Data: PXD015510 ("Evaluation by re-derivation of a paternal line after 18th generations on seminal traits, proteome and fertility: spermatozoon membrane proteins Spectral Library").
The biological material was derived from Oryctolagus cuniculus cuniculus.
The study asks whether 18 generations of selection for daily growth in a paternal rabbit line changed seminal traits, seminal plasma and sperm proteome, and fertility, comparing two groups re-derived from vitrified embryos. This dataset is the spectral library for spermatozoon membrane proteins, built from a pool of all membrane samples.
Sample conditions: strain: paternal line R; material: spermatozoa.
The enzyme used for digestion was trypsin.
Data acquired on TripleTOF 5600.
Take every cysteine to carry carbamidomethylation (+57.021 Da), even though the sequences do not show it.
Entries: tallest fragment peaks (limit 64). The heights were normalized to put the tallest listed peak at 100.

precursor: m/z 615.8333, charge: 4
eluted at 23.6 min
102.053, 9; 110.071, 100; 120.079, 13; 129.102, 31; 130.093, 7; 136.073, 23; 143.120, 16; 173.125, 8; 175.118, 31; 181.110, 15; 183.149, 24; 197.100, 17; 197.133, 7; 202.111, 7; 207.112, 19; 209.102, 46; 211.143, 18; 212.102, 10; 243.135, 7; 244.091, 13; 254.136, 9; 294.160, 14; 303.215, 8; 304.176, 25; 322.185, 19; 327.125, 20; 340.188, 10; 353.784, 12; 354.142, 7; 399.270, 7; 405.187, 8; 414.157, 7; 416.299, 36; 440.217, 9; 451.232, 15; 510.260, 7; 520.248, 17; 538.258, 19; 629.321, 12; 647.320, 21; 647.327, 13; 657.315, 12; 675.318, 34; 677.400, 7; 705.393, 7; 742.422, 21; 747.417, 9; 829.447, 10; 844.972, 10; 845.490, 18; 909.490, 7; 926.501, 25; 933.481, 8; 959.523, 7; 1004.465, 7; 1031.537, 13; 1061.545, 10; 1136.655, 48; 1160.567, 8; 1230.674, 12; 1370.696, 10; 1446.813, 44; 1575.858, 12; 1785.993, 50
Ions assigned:
102.053 → imm(E)
110.071 → imm(H)
175.118 → y1
181.110 → a2
183.149 → internal PL-CO
209.102 → b2
211.143 → internal PL
212.102 → internal PN
243.135 → internal LE
303.215 → y2
304.176 → b3-H2O
322.185 → b3
340.188 → internal PLE
354.142 → internal ESH
399.270 → y3-NH3
414.157 → internal SPND
416.299 → y3
451.232 → b4
520.248 → b5-H2O
538.258 → b5
647.327 → a6
657.315 → b6-H2O
675.318 → b6
742.422 → y6
829.447 → y7
844.972 → y15++
909.490 → y8-NH3
926.501 → y8
1061.545 → y19-NH3++
1136.655 → y10
1446.813 → y13
1575.858 → y14
1785.993 → y16
Possible identities:
* HALESHPLEPGRPLPSPNDLKR - 0.99
PTMs: none
Calculated monoisotopic mass: 2459.3033 Da
Precursor mass error: +0.3 ppm
Matched intensity: 66%
Protein: 1-phosphatidylinositol 4,5-bisphosphate phosphodiesterase (PLCB4, A0A5F9DGH6)
Protein positions: 398-419
Protein's organism: Oryctolagus cuniculus
Precursor neutral mass: 2459.304 Da